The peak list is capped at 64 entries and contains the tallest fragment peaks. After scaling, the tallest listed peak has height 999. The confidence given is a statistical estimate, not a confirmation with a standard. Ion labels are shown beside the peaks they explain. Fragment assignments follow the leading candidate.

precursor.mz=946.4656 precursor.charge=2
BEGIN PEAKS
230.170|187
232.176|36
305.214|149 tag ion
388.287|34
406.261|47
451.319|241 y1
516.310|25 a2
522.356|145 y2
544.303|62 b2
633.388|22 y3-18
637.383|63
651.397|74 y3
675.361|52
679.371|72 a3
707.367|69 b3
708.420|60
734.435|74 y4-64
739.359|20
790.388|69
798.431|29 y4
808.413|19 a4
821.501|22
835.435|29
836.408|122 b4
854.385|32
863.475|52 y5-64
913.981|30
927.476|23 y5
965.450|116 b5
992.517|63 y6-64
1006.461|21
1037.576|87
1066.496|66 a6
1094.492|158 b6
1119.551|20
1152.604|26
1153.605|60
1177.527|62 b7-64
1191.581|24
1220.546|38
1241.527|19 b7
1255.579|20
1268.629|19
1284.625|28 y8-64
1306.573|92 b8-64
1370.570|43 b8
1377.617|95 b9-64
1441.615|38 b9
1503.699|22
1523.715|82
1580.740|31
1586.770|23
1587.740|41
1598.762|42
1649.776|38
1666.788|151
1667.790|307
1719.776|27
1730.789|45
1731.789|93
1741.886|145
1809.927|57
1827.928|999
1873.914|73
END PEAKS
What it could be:
* [+304.2071]-E[-18.0106]QYEEEM[+15.9949]EAK[+304.2071]	0.85
* none of these	0.15
Modifications: a TMTpro tag on the N-terminus, dehydration on E1, oxidation on M7 and a TMTpro tag on K10
Precursor mass error: +0.0 ppm
Intensity explained: 38%
Bond coverage: 8 of 9
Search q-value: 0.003
From protein: Myosin-6 (Myh6, Q02566)
Order not shown by the fragments: E1-Q2

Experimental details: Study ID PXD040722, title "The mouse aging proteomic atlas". The biological source of the sample is Mus musculus. Experimental condition: strain: C57BL/6J; genotype: wild type; mixed in run: ages 6, 15, 24 and 30 months. Proteins were digested with trypsin. Which instrument? Orbitrap Fusion Lumos.